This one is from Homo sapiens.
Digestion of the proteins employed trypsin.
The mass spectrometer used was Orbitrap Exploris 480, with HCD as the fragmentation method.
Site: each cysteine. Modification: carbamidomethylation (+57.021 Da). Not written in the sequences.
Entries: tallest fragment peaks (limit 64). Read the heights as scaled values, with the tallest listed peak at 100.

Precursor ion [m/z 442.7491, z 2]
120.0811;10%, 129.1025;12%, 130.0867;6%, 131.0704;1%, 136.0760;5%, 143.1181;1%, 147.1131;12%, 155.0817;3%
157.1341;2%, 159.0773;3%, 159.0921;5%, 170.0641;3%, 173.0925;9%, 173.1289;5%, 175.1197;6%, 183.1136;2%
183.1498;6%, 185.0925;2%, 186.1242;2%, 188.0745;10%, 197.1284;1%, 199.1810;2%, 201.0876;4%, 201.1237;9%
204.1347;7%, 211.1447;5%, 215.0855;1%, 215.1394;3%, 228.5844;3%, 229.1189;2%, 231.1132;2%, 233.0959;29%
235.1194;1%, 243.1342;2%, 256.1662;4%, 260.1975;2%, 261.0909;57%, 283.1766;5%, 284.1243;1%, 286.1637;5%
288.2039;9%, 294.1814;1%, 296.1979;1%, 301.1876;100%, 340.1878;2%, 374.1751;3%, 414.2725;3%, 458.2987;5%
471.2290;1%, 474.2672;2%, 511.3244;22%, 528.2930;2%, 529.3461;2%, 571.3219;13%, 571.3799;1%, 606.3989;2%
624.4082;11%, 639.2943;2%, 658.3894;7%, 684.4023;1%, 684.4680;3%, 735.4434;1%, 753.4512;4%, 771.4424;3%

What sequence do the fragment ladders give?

The neutral mass of the precursor (m/z 442.7491, 2+) is 883.484 Da.

y ladder, starting at 19.018 for water plus a proton, read from the C-terminus:
y1 147.1131: +128.0953 = K
y2 204.1347: +57.0216 = G
y3 301.1876: +97.0529 = P
y4 414.2725: +113.0849 = L/I
y5 511.3244: +97.0519 = P
y6 624.4082: +113.0838 = L/I
y7 753.4512: +129.0430 = E
Taking the last y ion from MH+ leaves 131.04 = M

The b series goes from the N-terminus, and its starting value is a proton (1.007):
b2 261.0909: +260.0836 = a gap, perhaps E + M
b3 374.1751: +113.0842 = L/I
b4 471.2290: +97.0539 = P

Match: MEIPIPGK, calculated mass 883.484 Da. The steps do not tell L from I, so the letters chosen there are not shown by the ladders.

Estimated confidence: secure
Assignments: 147.11 = y(1), 204.13 = y(2), 301.19 = y(3), 414.27 = y(4), 511.32 = y(5), 256.17 = y(5)++, 624.41 = y(6), 753.45 = y(7), 261.09 = b(2), 374.18 = b(3), 471.23 = b(4), 129.10 = y(1)-H2O, 130.09 = y(1)-NH3, 186.12 = y(2)-H2O, 283.18 = y(3)-H2O, 735.44 = y(7)-H2O, 233.10 = a(2), 155.08 = internal-PG, 183.15 = internal-IP-CO, 211.14 = internal-IP, 215.14 = internal-EI-CO, 243.13 = internal-EI, 340.19 = internal-EIP